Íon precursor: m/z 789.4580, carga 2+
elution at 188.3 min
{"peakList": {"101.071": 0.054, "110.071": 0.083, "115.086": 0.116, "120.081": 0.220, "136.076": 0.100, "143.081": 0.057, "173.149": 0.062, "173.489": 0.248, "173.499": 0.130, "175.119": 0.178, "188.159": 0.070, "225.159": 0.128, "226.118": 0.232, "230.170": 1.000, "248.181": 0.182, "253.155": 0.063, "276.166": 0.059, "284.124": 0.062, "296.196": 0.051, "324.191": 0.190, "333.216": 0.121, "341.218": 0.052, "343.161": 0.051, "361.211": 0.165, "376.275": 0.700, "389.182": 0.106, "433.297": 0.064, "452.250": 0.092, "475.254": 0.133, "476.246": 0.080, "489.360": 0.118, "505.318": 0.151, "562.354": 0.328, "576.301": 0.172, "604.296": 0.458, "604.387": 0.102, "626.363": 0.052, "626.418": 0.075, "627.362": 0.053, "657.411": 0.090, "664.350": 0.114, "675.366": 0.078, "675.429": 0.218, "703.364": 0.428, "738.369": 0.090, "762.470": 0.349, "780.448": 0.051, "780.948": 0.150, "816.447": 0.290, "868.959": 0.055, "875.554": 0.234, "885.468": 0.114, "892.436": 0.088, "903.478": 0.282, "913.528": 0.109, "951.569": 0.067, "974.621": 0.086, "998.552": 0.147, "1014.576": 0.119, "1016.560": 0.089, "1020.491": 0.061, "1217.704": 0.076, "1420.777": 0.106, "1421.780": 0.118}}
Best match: (+229.16)-MNEVISLWK(+229.16) [confident]
Modifications: a TMT 6/10/11-plex tag on the N-terminus and a TMT 6/10/11-plex tag on K9; Chemical formula: C67[13C]8H122N14[15N]2O18S; Monoisotopic mass: 1576.9053 Da; Precursor error: -2.4 ppm; Backbone bonds with an ion: 8 of 8; Protein match: Spectrin alpha chain, non-erythrocytic 1 (SPTAN1, A0A0B8RZ36); Location: 653-661; Taxon: Sus scrofa; Observed mass: 1576.901 Da; Order not fixed by the main ion series: none
What each peak is: {"cleaved tag": 230.17, "a1": 333.22, "internal-NEV": 343.16, "b1": 361.21, "y1": 376.28, "b2": 475.25, "y2": 562.35, "a3": 576.30, "b3": 604.30, "a4": 675.37, "b4": 703.36, "y4": 762.47, "precursor-H2O^2+": 780.45, "precursor-NH3^2+": 780.95, "b5": 816.45, "y5": 875.55, "b6-H2O": 885.47, "b6": 903.48, "y6": 974.62, "b7-H2O": 998.55, "b7": 1016.56, "y8": 1217.70}

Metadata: Source organism: Sus scrofa domesticus. Sample conditions: strain: Large White; material: myocardial tissue. The digestion used trypsin. Run on Orbitrap Fusion, fragmented with HCD.